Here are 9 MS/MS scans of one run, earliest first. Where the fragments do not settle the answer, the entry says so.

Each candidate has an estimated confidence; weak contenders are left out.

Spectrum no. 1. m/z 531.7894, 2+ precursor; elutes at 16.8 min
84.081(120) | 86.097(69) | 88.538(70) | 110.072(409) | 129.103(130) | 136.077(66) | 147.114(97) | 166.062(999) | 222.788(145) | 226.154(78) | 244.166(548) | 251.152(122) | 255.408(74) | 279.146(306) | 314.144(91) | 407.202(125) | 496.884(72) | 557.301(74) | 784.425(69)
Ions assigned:
y1+ 147.114
y2+ 244.166
y5+ 557.301
y7+ 784.425
b1+ 166.062
b2+ 279.146
b3+ 407.202
y1-H2O+ 129.103
y2-H2O+ 226.154
a2+ 251.152
internal-NQA 314.144
imm. K-NH3 84.081
imm. L/I 86.097
imm. H 110.072
Best hit: [+27.9949]-HIQVNQAPK
Estimated confidence: fairly confident
Not ruled out: n/a
Share of listed intensity explained: 88% | Cleavages seen: 6 of 8 | Observed mass: 1061.564 Da

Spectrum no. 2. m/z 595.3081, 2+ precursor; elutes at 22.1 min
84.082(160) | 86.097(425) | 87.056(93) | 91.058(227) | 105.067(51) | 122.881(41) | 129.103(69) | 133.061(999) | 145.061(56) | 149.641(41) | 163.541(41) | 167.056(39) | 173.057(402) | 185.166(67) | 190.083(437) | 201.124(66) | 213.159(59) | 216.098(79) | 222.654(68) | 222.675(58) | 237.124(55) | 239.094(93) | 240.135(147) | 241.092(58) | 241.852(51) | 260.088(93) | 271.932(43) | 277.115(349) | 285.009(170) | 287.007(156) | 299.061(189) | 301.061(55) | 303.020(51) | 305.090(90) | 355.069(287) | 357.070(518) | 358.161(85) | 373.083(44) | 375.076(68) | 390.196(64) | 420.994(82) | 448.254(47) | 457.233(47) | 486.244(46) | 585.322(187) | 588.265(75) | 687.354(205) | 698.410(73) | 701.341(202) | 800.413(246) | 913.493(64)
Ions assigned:
y1+ 133.061
y2+ 190.083
y3+ 277.115
y4+ 390.196
b2+ 216.098
b5+ 588.265
b6+ 701.341
b7+ 800.413
b8+ 913.493
y2-NH3+ 173.057
y3-NH3+ 260.088
y6-NH3+ 585.322
b8-H2O++ 448.254
internal-SG 145.061
internal-LV-CO 185.166
internal-LS 201.124
internal-LV 213.159
internal-DEL 358.161
internal-DELV 457.233
imm. K-NH3 84.082
imm. L/I 86.097
imm. N 87.056
Best hit: SQKDELVLSGN
Estimated confidence: confident
Not ruled out: n/a
Share of listed intensity explained: 58% | Cleavages seen: 7 of 10 | Observed mass: 1188.602 Da

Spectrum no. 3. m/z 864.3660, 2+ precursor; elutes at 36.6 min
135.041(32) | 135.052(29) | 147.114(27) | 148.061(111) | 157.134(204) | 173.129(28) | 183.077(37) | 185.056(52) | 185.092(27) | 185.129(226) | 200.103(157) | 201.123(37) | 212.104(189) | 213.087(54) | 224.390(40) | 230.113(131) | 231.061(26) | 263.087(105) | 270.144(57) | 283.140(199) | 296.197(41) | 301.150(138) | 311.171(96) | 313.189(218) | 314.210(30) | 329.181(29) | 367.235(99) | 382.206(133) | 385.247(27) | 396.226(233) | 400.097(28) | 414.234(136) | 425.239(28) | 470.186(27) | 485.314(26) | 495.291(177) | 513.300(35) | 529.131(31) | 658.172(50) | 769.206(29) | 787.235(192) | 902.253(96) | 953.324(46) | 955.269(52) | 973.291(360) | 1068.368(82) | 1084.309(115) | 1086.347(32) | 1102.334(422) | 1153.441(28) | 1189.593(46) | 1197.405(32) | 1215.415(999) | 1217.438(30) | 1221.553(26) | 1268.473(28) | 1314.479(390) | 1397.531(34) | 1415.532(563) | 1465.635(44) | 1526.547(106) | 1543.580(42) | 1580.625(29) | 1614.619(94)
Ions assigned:
y1+ 148.061
y2+ 263.087
y3+ 400.097
y4+ 529.131
y5+ 658.172
y6+ 787.235
y7+ 902.253
y8+ 973.291
y9+ 1102.334
y10+ 1215.415
y11+ 1314.479
y12+ 1415.532
y13+ 1543.580
y14+ 1614.619
b2+ 185.129
b3+ 313.189
b4+ 414.234
b5+ 513.300
b13+ 1465.635
y6-H2O+ 769.206
y8-H2O+ 955.269
y9-H2O+ 1084.309
y10-H2O+ 1197.405
y12-H2O+ 1397.531
y13-NH3+ 1526.547
b4-H2O+ 396.226
b5-H2O+ 495.291
a2+ 157.134
internal-TV-CO 173.129
internal-AQ 200.103
internal-TV 201.123
internal-QT-H2O 212.104
internal-QT 230.113
internal-AQT-H2O 283.140
internal-TVI-H2O 296.197
internal-AQT 301.150
internal-QTV-H2O 311.171
internal-TVI 314.210
internal-QTV 329.181
Best hit: IAQTVIEADEEEDDE + a sodium ion in place of a proton (+21.982 Da) (site open)
Estimated confidence: fairly confident
Not ruled out: n/a
Observed mass: 1726.717 Da

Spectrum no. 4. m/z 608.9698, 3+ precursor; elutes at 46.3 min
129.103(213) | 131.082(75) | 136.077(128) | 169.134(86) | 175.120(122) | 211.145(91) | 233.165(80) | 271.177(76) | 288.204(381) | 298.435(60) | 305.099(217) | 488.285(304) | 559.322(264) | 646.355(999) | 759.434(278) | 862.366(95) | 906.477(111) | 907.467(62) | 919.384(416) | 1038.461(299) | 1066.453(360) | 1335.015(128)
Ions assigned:
y1+ 175.120
y2+ 288.204
y4+ 488.285
y5+ 559.322
y6+ 646.355
y7+ 759.434
b7+ 862.366
b8+ 919.384
b9+ 1066.453
y2-NH3+ 271.177
a9+ 1038.461
Best hit: VFDRDNN[+0.9840]GFISAAELR
Estimated confidence: fairly confident
Not ruled out: VFDRDN[+0.9840]NGFISAAELR (doubtful)
The fragments leave the site open.
Share of listed intensity explained: 74% | Cleavages seen: 8 of 15 | Observed mass: 1823.888 Da

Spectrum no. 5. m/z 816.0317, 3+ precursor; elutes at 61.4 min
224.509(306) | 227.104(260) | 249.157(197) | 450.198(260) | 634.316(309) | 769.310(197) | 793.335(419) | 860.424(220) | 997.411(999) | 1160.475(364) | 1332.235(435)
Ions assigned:
y6+ 793.335
y8+ 997.411
y9+ 1160.475
b4+ 450.198
Best hit: QSYAIGGSGSTYIYGFC[+57.0215]DANWK selected as M+1
Estimated confidence: tentative
Not ruled out: n/a
Observed mass: 2445.073 Da (M+1 peak)

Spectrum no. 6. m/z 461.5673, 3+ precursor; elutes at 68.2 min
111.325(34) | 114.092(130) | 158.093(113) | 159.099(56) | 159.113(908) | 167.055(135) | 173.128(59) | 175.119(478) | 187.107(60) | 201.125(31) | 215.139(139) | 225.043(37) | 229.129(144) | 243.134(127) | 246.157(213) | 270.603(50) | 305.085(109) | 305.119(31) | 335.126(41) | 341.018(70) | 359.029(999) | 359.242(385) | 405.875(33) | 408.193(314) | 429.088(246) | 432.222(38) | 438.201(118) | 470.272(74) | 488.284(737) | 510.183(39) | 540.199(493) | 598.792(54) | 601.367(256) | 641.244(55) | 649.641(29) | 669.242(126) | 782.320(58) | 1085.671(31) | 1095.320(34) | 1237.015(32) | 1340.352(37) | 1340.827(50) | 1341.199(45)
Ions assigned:
y1+ 175.119
y2+ 246.157
y3+ 359.242
y4+ 488.284
y5+ 601.367
y10++ 598.792
b2+ 187.107
b5+ 540.199
b6+ 669.242
b7+ 782.320
y1-NH3+ 158.093
y2-NH3+ 229.129
y4-H2O+ 470.272
a2+ 159.113
a6+ 641.244
internal-SL-CO 173.128
internal-SL 201.125
internal-EI-CO 215.139
internal-EI 243.134
Best hit: SVSLDEIIEIAR, carrying a calcium ion in place of two protons (+37.947 Da) at an undetermined site
Estimated confidence: fairly confident
Not ruled out: n/a
Observed mass: 1381.680 Da

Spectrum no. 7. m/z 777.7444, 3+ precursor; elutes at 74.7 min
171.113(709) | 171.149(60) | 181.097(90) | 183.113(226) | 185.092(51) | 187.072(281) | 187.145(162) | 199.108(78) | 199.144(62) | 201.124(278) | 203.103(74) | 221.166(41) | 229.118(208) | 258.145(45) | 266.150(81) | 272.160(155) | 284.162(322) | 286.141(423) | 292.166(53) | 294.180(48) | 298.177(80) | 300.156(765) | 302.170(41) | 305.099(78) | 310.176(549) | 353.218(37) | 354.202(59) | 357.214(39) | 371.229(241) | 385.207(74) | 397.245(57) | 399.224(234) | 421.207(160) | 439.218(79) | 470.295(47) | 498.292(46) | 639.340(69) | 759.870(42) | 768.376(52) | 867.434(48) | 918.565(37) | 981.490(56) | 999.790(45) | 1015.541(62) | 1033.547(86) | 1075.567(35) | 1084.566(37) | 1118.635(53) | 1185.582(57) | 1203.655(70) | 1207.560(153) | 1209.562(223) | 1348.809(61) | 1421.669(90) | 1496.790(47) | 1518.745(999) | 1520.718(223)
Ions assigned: no assignments
Best hit: no confident match
Observed mass: 2330.211 Da

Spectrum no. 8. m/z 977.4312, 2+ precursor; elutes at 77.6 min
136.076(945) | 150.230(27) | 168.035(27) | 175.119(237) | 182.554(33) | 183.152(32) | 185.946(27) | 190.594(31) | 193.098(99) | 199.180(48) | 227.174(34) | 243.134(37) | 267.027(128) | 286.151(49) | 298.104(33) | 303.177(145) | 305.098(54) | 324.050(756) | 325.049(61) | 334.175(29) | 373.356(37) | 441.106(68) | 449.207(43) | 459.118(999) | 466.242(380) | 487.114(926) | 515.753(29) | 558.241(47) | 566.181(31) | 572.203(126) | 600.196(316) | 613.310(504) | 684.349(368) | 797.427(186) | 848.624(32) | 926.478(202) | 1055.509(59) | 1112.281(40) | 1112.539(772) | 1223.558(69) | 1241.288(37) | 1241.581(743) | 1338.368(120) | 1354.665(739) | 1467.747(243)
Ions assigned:
y1+ 175.119
y2+ 303.177
y3+ 466.242
y4+ 613.310
y5+ 684.349
y6+ 797.427
y7+ 926.478
y8+ 1055.509
y9+ 1112.539
y10+ 1241.581
y11+ 1354.665
y12+ 1467.747
b2+ 267.027
b3+ 324.050
b4+ 487.114
b5+ 600.196
y2-NH3+ 286.151
y10-H2O+ 1223.558
a4+ 459.118
a5+ 572.203
internal-IL-CO 199.180
internal-IL 227.174
internal-LE 243.134
internal-GYI 334.175
imm. Y 136.076
Best hit: C[+47.9847]DGYILEGEELAFYQR
Estimated confidence: fairly confident
Not ruled out: n/a
Share of listed intensity explained: 91% | Cleavages seen: 14 of 15 | Observed mass: 1952.848 Da

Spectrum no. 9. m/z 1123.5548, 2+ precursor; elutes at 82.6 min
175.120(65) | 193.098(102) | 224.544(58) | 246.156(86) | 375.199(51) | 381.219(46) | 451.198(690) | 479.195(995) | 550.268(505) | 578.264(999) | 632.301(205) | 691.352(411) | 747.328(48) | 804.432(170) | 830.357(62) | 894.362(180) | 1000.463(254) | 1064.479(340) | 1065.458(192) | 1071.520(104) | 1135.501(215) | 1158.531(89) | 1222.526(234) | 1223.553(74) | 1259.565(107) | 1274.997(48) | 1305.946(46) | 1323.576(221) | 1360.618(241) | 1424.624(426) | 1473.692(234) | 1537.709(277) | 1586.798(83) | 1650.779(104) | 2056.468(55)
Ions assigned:
y1+ 175.120
y2+ 246.156
y3+ 375.199
y5+ 632.301
y6+ 747.328
y7+ 894.362
y9+ 1064.479
y10+ 1135.501
y11+ 1222.526
y12+ 1323.576
y13+ 1424.624
y14+ 1537.709
y15+ 1650.779
y9-CH4SO+ 1000.463
y11-CH4SO+ 1158.531
y15-CH4SO+ 1586.798
b4-NH3+ 479.195
b5-NH3+ 578.264
b6-NH3+ 691.352
b7-NH3+ 804.432
Best hit: QFGYVILTTSAGIM[+15.9949]DQEEAR selected as M+1
Estimated confidence: fairly confident
Not ruled out: n/a
Share of listed intensity explained: 68% | Cleavages seen: 13 of 19 | Observed mass: 2245.095 Da (M+1 peak)

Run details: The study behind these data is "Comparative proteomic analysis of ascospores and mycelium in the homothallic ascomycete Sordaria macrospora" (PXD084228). The specimen is from Sordaria macrospora. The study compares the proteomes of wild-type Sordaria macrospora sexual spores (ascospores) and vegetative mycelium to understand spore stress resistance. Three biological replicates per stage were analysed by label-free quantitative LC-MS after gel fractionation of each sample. Sample conditions: genotype: wild type; medium: SWG medium. The proteins underwent trypsin digestion. Acquisition details: instrument Q Exactive HF, fragmentation HCD.